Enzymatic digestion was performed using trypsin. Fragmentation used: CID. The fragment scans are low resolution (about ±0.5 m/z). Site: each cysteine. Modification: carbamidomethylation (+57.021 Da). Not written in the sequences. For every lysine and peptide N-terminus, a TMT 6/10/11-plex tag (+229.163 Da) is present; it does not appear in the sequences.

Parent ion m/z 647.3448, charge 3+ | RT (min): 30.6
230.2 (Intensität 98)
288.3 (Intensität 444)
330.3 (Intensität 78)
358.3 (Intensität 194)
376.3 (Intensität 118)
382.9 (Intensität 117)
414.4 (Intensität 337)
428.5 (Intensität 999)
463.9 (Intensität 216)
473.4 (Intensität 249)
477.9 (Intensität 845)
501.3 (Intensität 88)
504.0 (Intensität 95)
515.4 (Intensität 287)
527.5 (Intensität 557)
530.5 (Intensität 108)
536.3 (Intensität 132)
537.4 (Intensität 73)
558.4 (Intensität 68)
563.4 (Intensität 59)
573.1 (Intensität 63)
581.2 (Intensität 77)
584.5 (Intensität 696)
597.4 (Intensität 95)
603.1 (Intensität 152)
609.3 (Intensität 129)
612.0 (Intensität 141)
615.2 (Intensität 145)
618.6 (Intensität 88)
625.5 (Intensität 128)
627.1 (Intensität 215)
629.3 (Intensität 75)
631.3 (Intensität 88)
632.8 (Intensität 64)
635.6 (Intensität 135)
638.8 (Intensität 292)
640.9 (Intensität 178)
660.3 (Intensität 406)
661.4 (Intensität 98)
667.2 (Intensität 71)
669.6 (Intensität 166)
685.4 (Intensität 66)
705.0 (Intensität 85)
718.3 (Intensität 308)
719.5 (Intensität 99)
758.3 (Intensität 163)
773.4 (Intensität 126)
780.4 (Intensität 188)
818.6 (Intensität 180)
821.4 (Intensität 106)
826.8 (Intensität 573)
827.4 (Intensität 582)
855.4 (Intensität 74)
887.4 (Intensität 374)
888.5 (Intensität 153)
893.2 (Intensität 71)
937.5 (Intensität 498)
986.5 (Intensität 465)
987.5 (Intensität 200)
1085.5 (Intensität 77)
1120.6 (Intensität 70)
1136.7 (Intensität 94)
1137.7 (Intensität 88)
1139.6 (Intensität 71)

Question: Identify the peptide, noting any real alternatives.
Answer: SAIGCHVVNIGAEDLR
Assignment confidence: 99%

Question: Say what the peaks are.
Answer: 288.3 -> y2 | 428.5 -> b6++ | 473.4 -> a3 | 477.9 -> b7++ | 501.3 -> b3 | 527.5 -> b8++ | 558.4 -> b4 | 584.5 -> b9++ | 612.0 -> y11++ | 640.9 -> b10++ | 660.3 -> y6 | 661.4 -> y6 13C | 669.6 -> b11++ | 705.0 -> b12++ | 718.3 -> b5 | 719.5 -> b5 13C | 773.4 -> y7 | 826.8 -> b14++ | 855.4 -> b6 | 887.4 -> y8 | 888.5 -> y8 13C | 986.5 -> y9 | 987.5 -> y9 13C | 1085.5 -> y10 | 1139.6 -> a9

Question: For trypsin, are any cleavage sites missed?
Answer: Count: 0.

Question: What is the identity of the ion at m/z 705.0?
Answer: m/z 705.0 = b12++; the first 12 residues (SAIGCHVVNIGA), charge 2+.

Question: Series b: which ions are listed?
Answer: b3, b4, b5, b6, b7, b8, b9, b10, b11, b12 and b14.

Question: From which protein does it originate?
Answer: Plastin-3 (PLS3, P13797), residues 205 to 220.